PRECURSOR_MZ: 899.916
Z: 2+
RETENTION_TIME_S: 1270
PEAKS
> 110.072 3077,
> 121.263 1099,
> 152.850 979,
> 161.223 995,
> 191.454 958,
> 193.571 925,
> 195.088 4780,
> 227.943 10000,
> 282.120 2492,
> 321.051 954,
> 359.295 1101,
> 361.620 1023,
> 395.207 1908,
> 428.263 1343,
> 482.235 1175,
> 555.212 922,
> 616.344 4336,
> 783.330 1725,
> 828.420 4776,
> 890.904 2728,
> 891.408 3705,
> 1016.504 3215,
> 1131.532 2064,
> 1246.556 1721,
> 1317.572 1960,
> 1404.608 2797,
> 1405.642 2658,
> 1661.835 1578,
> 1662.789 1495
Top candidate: HGSLSADDSTPDTSPGVR
Confidence in the match: confident
Chemical formula: C72H115N23O31 | Bond coverage: 10 of 17 | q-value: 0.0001 | Order not shown by the fragments: H1-G2, S9-T10, P11-D12, T13-S14, P15-R18
Marked peaks: b2 = 195.088; y8 = 828.420; y6 = 616.344; prec-NH3 2+ = 891.408; y10 = 1016.504; imm H = 110.072; prec-H2O 2+ = 890.904; b3 = 282.120; y11 = 1131.532; b4 = 395.207; b8 = 783.330; y12 = 1246.556; y4 = 428.263; b5 = 482.235

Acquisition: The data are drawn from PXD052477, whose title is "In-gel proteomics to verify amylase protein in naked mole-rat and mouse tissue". Species listed for the study: Mus musculus and Heterocephalus glaber. Sample conditions: extract: in-gel tryptic digest. Proteins were proteolysed with trypsin. The peptide ions were fragmented by HCD; the mass spectrometer was Orbitrap Exploris 480.